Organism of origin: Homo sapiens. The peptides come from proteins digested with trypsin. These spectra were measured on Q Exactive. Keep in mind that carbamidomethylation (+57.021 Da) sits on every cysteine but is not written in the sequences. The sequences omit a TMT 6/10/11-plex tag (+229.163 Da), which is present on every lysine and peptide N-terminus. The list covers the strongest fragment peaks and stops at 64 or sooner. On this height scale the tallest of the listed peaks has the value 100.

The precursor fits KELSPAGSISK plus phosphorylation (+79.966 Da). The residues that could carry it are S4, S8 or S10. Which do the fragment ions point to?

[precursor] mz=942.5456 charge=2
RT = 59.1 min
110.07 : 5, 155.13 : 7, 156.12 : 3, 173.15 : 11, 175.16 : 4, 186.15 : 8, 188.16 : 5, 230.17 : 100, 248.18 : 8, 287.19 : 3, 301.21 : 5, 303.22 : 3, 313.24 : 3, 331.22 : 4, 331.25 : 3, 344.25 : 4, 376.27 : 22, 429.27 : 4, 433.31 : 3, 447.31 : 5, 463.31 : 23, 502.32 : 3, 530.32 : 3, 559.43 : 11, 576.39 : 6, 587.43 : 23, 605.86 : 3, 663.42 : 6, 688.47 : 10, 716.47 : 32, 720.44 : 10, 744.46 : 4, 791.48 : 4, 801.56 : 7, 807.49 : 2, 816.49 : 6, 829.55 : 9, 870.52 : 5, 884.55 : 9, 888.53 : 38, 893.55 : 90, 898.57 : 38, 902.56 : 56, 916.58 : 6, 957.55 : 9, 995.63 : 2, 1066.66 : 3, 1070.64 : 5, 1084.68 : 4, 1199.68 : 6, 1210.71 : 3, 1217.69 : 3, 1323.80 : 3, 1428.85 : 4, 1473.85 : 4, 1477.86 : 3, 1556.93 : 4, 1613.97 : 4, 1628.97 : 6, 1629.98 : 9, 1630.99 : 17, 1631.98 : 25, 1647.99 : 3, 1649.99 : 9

The observation of y4 at 663.42, y5 at 720.44 and y7 at 888.53 is consistent with S4 and inconsistent with S8. The site that agrees with y2 at 463.31, y5 at 720.44 and y7 at 888.53 is S4 and not S10. The site is S4, and the peptide is written KELS(+79.97)PAGSISK.

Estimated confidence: very strong
Peak annotations: 376.27: y1, 463.31: y2, 576.39: y3, 663.42: y4, 720.44: y5, 791.48: y6, 888.53: y7, 587.43: b1, 716.47: b2, 829.55: b3, 870.52: y7-H2O, 957.55: y8-H3PO4, 1070.64: y9-H3PO4, 1199.68: y10-H3PO4, 898.57: b4-H3PO4, 995.63: b5-H3PO4, 1066.66: b6-H3PO4, 1210.71: b8-H3PO4, 605.86: b8-H3PO4^2+, 1323.80: b9-H3PO4, 559.43: a1, 688.47: a2, 801.56: a3, 893.55: p-H3PO4^2+, 230.17: cleaved tag